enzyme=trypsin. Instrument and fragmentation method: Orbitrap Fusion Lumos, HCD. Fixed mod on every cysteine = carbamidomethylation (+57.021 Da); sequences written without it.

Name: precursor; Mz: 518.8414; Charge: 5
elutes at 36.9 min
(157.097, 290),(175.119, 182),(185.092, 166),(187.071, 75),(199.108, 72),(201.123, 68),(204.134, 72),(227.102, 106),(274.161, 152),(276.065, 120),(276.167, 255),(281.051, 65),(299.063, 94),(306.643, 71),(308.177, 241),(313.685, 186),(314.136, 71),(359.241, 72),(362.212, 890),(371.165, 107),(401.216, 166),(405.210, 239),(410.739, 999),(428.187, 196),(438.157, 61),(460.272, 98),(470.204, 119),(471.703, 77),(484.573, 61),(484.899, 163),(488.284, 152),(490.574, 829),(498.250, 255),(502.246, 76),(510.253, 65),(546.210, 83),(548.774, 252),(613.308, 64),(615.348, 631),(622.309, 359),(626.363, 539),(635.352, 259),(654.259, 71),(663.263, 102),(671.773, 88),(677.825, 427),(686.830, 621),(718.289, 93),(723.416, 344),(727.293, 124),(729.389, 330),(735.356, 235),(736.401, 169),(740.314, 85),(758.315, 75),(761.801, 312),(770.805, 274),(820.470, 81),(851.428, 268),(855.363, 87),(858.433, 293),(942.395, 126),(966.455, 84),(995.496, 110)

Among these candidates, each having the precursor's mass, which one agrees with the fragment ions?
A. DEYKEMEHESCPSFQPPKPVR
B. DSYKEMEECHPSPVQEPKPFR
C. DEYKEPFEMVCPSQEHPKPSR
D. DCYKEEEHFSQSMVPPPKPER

Selected: D, DCYKEEEHFSQSMVPPPKPER.

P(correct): 0.99
Labelled peaks:
175.12  y1
274.16  y7^3
276.07  b2
313.69  y5^2
362.21  y6^2
401.22  y3
410.74  y7^2
460.27  y8^2
546.21  b8^2
626.36  y5
654.26  b10-H2O^2
663.26  b10^2
718.29  b11-H2O^2
723.42  y6
727.29  b11^2
761.80  b12-H2O^2
770.81  b12^2
820.47  y7
Likely also present: SPEFTHENPLETR (3+, m/z 519.58): b2 185.09, y2 276.17, b3 314.14, y3 405.21, y5 615.35, y6 729.39, y7 858.43, b8 942.40, y8 995.50